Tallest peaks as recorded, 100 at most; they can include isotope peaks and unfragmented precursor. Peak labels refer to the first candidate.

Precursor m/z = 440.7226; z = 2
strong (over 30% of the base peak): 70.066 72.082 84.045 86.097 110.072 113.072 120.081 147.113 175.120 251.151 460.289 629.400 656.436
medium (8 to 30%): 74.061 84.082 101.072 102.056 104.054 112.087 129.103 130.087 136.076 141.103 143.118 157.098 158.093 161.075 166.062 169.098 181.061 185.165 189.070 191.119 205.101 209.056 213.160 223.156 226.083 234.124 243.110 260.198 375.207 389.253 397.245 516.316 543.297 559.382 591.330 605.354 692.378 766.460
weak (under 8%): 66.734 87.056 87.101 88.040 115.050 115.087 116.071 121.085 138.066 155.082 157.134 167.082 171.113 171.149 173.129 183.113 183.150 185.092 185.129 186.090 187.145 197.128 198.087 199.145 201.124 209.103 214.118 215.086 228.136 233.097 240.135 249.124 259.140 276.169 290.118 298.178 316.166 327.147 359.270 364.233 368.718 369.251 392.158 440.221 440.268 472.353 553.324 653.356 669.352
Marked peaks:
mz,ion
175.120,y1
276.169,y2
389.253,y3
460.289,y4
591.330,y5
692.378,y6
189.070,b2
290.118,b3
158.093,y1-NH3
259.140,y2-NH3
161.075,a2
74.061,immonium T
86.097,immonium L/I
104.054,immonium M
112.087,immonium R-NH3
87.101,immonium L/I iso1
Proposed peptides:
1. GMTMAITR (0.99)
Modified residues: none | Molecular formula: C35H65N11O11S2 | Mass error: +0.0 ppm | Intensity explained: 24% | Backbone bonds with an ion: 6 of 7 | Measured neutral mass: 879.431 Da | Order not shown by the fragments: G1-M2

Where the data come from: Origin (species): Streptomyces rimosus subsp. rimosus. Conditions of this sample: material: cells. For digestion, trypsin was used. Data were collected on Q Exactive HF. Fragments with a clear isotope pattern were recalculated as singly charged ions.